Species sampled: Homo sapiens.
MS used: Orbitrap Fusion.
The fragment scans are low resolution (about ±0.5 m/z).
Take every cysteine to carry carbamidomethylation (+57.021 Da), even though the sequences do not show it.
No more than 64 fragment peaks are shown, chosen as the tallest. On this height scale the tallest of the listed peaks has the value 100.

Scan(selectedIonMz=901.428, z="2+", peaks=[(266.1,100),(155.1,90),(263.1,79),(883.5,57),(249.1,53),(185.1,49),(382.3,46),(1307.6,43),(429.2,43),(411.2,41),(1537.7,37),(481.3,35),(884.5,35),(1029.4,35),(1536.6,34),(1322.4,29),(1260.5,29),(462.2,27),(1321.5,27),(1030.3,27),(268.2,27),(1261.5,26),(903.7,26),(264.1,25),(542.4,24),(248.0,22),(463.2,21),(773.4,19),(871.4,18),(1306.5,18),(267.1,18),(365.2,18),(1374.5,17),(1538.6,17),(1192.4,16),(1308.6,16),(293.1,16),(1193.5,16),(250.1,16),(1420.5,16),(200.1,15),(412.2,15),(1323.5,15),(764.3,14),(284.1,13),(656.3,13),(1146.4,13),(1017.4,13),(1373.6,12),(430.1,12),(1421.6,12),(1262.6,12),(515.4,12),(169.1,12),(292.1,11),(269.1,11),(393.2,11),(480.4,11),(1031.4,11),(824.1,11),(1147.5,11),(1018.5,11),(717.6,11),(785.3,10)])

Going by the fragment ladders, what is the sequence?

The precursor ion at m/z 901.428 carries charge 2+, so its neutral mass is 1800.841 Da.

Here is the y series, read from the C-terminus and starting from water plus a proton (19.018):
y? 155.1: +136.1 = a gap that this step does not resolve
y? 268.2: +113.1 = L/I
y? 382.3: +114.1 = N
y? 481.3: +99.0 = V
y? 773.4: +292.1 = a gap, perhaps E + Y
y? 1017.4: +244.0 = a gap, perhaps D + E, or F + P, or L/I + M, or M(+15.99) + P
y? 1146.4: +129.0 = E
y? 1260.5: +114.1 = N
y? 1373.6: +113.1 = L/I
y? 1536.6: +163.0 = Y
Difference between MH+ and the last y ion: 265.2 = a gap, perhaps H + K/Q

b series, read from the N-terminus, beginning at a proton (1.007):
b2 266.1: +265.1 = a gap, perhaps H + K/Q
b3 429.2: +163.1 = Y
b5 656.3: +227.1 = a gap, perhaps A + R, or K/Q + V, or L/I + N
b6 785.3: +129.0 = E
b8 1029.4: +244.1 = a gap, perhaps D + E, or F + P, or L/I + M, or M(+15.99) + P
b9 1192.4: +163.0 = Y
b10 1321.5: +129.1 = E
b11 1420.5: +99.0 = V
Gap between the last b ion and the whole peptide (MH+, less water): 363.3 = a gap that this step does not resolve

These steps get as far as <265.1>YLNE<244.1>YEVNL<136.1>, leaving the gaps open. L stands for leucine or isoleucine, which have the same mass.

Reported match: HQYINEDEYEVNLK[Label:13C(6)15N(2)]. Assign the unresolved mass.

Gap 265.1 -> HQ (265.117)
Gap 244.1 -> DE (244.070)
Gap 136.1 -> K[Label:13C(6)15N(2)] (136.109)
The whole peptide comes to 1800.841 Da, against 1800.841 measured.

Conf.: 99%
Explained peaks:
- 155.1: y1 +K[Label:13C(6)15N(2)]
- 268.2: y2 +L
- 382.3: y3 +N
- 481.3: y4 +V
- 773.4: y6 +YE
- 1017.4: y8 +DE
- 1146.4: y9 +E
- 1260.5: y10 +N
- 1373.6: y11 +I
- 1536.6: y12 +Y
- 266.1: b2 +HQ
- 429.2: b3 +Y
- 656.3: b5 +IN
- 785.3: b6 +E
- 1029.4: b8 +DE
- 515.4: b8^2+
- 1192.4: b9 +Y
- 1321.5: b10 +E
- 1420.5: b11 +V
- 365.2: y3-NH3
- 248.0: b2-H2O
- 249.1: b2-NH3
- 411.2: b3-H2O
- 430.1: b3 iso1
- 1030.3: b8 iso1
- 1147.5: y9 iso1
- 1261.5: y10 iso1
- 1421.6: b11 iso1
- 1537.7: y12 iso1